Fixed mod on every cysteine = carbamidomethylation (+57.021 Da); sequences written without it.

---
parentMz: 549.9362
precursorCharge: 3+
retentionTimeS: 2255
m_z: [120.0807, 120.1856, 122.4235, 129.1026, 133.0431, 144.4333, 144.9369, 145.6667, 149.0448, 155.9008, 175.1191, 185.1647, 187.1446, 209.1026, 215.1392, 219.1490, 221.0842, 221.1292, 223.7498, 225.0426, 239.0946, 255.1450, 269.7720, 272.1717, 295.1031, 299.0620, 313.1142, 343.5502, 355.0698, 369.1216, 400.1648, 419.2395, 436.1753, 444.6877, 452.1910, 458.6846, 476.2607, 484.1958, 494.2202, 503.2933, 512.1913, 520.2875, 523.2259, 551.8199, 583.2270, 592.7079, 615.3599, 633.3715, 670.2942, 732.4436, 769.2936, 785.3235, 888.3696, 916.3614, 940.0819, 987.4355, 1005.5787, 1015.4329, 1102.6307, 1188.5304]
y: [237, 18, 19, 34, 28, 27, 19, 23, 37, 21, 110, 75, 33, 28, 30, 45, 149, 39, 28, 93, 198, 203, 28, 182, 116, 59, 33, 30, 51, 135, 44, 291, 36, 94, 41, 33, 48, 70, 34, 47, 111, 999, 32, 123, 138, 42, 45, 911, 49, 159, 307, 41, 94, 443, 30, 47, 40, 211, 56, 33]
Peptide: MDQHAGEFVITFPR (0.99)
Modifications: none
Intensity explained: 70%
Bonds covered: 9 of 13
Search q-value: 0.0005
Observed mass: 1646.787 Da
Peak annotations:
120.0807 Imm-F
175.1191 y_1
187.1446 internal-IT-CO
209.1026 internal-HA
215.1392 internal-IT
255.1450 y_2-NH3
272.1717 y_2
419.2395 y_3
452.1910 internal-DQHA
458.6846 b_8++
484.1958 a_4
512.1913 b_4
520.2875 y_4
583.2270 b_5
615.3599 y_5-H2O
633.3715 y_5
732.4436 y_6
769.2936 b_7
888.3696 a_8
916.3614 b_8
987.4355 a_9
1015.4329 b_9

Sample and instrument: Digested with trypsin. Spectrometer: Orbitrap Fusion.